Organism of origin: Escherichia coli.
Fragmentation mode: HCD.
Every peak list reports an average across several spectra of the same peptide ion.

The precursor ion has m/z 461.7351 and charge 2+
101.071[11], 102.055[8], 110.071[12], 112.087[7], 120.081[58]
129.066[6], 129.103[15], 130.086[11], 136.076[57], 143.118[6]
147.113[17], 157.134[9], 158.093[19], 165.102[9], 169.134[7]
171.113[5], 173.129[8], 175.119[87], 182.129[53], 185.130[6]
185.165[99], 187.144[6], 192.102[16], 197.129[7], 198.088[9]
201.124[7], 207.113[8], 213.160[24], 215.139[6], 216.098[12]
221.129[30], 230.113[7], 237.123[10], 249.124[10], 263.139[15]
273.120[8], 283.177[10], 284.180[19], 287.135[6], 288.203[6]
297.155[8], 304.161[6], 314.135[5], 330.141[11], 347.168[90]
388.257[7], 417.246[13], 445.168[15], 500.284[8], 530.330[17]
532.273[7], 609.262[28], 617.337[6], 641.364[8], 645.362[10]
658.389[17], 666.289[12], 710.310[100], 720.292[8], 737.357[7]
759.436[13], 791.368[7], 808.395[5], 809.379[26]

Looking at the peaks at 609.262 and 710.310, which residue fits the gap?
It works out to 101.048, which fits threonine (T) (residue mass 101.048).

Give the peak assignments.
mz,ion
175.119,y1 +R
347.168,y3 +GD
609.262,y5 +FD
710.310,y6 +T
809.379,y7 +V
213.160,b2 +IV
158.093,y1-NH3
273.120,y2-NH3
330.141,y3-NH3
445.168,y4-NH3
791.368,y7-H2O
185.165,a2
173.129,internal VT-CO
201.124,internal VT
221.129,internal TF-CO
249.124,internal TF
112.087,imm. R-NH3
120.081,imm. F

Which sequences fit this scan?
#1 IVTFDGDR	99%

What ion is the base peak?
The peak at m/z 710.310 comes from y6, that is, the last 6 residues (TFDGDR), charge 1+.

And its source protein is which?
Sulfate adenylyltransferase subunit 1 (cysN, P23845), residues 292 to 299.

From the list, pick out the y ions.
y1, y3, y5, y6 and y7.

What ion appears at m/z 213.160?
You are looking at b2 at m/z 213.160, which corresponds to the first 2 residues (IV), charge 1+.